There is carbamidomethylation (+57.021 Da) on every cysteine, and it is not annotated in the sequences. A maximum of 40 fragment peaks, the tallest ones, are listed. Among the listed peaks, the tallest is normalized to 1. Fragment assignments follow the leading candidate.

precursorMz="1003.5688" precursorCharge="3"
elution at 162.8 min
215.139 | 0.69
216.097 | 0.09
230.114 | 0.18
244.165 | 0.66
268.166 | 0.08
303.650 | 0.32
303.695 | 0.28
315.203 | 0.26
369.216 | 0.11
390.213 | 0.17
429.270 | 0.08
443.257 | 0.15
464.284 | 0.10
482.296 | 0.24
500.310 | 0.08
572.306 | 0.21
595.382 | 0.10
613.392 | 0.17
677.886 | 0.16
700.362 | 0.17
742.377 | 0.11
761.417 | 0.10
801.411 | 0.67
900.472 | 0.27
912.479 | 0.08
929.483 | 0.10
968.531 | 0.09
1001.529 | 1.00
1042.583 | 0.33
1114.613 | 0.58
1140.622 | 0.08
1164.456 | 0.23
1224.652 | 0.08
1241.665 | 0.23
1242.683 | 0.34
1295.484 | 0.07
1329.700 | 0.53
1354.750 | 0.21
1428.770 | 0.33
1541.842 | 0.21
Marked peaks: 215.139 b_2 | 216.097 int SQ | 230.114 int TQ | 244.165 y_2 | 315.203 y_3 | 429.270 b_4 | 443.257 y_4 | 482.296 b_5-H2O | 500.310 b_5 | 572.306 y_5 | 595.382 b_6-H2O | 613.392 b_6 | 700.362 y_6 | 801.411 y_7 | 900.472 y_8 | 912.479 b_9-NH3 | 929.483 b_9 | 1001.529 y_9 | 1042.583 b_10 | 1114.613 y_10 | 1224.652 b_12-NH3 | 1241.665 b_12 | 1242.683 y_11 | 1329.700 y_12 | 1354.750 b_13 | 1428.770 y_13 | 1541.842 y_14
Assignment: TLLTALDSNIAQLLIVSQLTVTQEQAPK (confidence 0.99)
Monoisotopic mass: 3007.6805 Da
Precursor error: +1.3 ppm
Explained intensity: 81%
Bond coverage: 21 of 27
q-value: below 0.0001
From protein: Isoleucine--tRNA ligase (ileS, Q8DVD3)
Location: 841-868
Observed mass: 3007.685 Da

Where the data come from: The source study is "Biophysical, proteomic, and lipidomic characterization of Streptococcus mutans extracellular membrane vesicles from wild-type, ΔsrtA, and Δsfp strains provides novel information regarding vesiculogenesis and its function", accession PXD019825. The sample comes from Streptococcus mutans serotype C. Sample details: material: cytoplasmic membrane; medium: Terleckyj defined medium; genotype: wild type. Digestion: trypsin. The mass spectrometer used for acquisition was Q Exactive HF.